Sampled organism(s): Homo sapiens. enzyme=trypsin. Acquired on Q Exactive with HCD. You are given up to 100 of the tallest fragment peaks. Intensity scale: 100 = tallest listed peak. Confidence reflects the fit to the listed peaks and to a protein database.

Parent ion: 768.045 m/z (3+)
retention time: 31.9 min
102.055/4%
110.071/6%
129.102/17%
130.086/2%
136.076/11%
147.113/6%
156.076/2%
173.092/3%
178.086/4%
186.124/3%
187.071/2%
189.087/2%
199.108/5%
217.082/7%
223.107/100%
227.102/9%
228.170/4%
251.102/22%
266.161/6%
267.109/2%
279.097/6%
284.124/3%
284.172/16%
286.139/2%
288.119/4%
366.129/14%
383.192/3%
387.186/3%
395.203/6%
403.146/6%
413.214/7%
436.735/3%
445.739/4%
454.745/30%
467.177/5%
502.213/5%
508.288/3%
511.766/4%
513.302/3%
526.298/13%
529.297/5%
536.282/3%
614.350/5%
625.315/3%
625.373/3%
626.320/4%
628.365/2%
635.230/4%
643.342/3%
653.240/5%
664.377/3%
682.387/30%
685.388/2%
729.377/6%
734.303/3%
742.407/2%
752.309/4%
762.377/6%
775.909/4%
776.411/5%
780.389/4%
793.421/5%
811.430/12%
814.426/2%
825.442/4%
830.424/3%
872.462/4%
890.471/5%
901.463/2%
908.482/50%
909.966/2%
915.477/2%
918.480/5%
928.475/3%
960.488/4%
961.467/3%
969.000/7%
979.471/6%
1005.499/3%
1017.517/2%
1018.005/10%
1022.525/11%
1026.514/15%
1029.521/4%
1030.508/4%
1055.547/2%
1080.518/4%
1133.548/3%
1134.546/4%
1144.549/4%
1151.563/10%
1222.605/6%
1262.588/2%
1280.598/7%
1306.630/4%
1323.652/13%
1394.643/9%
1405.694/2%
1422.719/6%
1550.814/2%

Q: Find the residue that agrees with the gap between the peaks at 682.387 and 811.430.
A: Observed 129.043, residue mass 129.043, matched to glutamate (E).

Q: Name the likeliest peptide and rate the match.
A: SYDTGEVKVTAENPEGVIEHK
Certainty: 0.99
Alternatives: none found

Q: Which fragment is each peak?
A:
147.113 → y1 +K
284.172 → y2 +H
413.214 → y3 +E
526.298 → y4 +I
682.387 → y6 +GV
811.430 → y7 +E
908.482 → y8 +P
454.745 → y8^2
1022.525 → y9 +N
511.766 → y9^2
1222.605 → y11 +AE
1323.652 → y12 +T
1422.719 → y13 +V
1550.814 → y14 +K
775.909 → y14^2
825.442 → y15^2 +V
918.480 → y17^2 +GE
969.000 → y18^2 +T
1026.514 → y19^2 +D
251.102 → b2 +SY
366.129 → b3 +D
467.177 → b4 +T
653.240 → b6 +GE
752.309 → b7 +V
979.471 → b9 +KV
1080.518 → b10 +T
1151.563 → b11 +A
1280.598 → b12 +E
1394.643 → b13 +N
129.102 → y1-H2O
130.086 → y1-NH3
266.161 → y2-H2O
395.203 → y3-H2O
508.288 → y4-H2O
664.377 → y6-H2O
793.421 → y7-H2O
890.471 → y8-H2O
445.739 → y8-H2O^2
1005.499 → y9-NH3
1306.630 → y12-NH3
1405.694 → y13-NH3
909.966 → y17-NH3^2
960.488 → y18-NH3^2
1017.517 → y19-H2O^2
1018.005 → y19-NH3^2
635.230 → b6-H2O
734.303 → b7-H2O
961.467 → b9-H2O
1133.548 → b11-H2O
1262.588 → b12-H2O
223.107 → a2
173.092 → internal TA
187.071 → internal GE
189.087 → internal DT-CO
199.108 → internal PE-CO
217.082 → internal DT
227.102 → internal PE
228.170 → internal VK
267.109 → internal EH
279.097 → internal YD
284.124 → internal PEG
286.139 → internal GEV
288.119 → internal TGE
383.192 → internal PEGV
387.186 → internal TGEV
403.146 → internal DTGE
625.315 → internal PEGVIE
102.055 → immonium E
110.071 → immonium H
136.076 → immonium Y
776.411 → y14^2 iso1
1134.546 → b11-H2O iso1